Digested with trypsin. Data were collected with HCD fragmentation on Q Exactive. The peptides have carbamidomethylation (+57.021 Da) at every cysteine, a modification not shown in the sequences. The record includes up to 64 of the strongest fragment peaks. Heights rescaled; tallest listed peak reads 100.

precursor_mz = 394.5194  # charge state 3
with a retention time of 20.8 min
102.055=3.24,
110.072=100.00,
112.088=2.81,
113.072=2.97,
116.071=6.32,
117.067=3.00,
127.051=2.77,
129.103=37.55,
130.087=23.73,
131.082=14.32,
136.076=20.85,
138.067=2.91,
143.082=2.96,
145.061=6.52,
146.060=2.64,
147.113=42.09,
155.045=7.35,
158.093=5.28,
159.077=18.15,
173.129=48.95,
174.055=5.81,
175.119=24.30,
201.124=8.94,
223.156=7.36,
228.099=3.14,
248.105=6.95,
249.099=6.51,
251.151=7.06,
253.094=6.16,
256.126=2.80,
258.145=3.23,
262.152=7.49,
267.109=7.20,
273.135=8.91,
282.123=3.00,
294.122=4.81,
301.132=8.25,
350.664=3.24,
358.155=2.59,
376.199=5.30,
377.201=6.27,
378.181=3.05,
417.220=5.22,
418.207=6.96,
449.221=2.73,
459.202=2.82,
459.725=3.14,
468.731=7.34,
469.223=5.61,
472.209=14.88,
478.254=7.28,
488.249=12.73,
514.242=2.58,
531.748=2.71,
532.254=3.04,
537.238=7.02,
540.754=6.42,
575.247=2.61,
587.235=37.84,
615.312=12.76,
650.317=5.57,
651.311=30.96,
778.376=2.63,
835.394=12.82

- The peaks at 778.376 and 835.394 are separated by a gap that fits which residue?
  Difference 57.018, in line with glycine (G) (residue mass 57.021).

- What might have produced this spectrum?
  TGSTGYHTTEK
Assignment confidence: 99%

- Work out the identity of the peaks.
    102.06 Imm-E
  110.07 Imm-H
  117.07 internal GS-CO
  127.05 internal GS-H2O
  129.10 y1-H2O
  130.09 y1-NH3
  131.08 a2
  136.08 Imm-Y
  145.06 internal GS
  147.11 y1
  159.08 b2
  228.10 b3-H2O
  258.15 y2-H2O
  273.14 internal YH-CO
  301.13 internal YH
  358.16 internal GYH
  377.20 y3
  418.21 y7²⁺
  459.20 internal TGYH
  459.73 y8-H2O²⁺
  468.73 y8²⁺
  478.25 y4
  531.75 y10-H2O²⁺
  532.25 y10-H2O²⁺+i
  540.75 y10²⁺
  615.31 y5
  778.38 y6
  835.39 y7

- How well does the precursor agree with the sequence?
  The calculated m/z comes out at 394.5193, for an error of +0.3 ppm.

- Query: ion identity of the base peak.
  Ion Imm-H is the peak at m/z 110.072: the immonium ion of histidine.

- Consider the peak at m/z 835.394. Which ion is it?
  The annotation at m/z 835.394 is y7, which stands for the last 7 residues (GYHTTEK), charge 1+.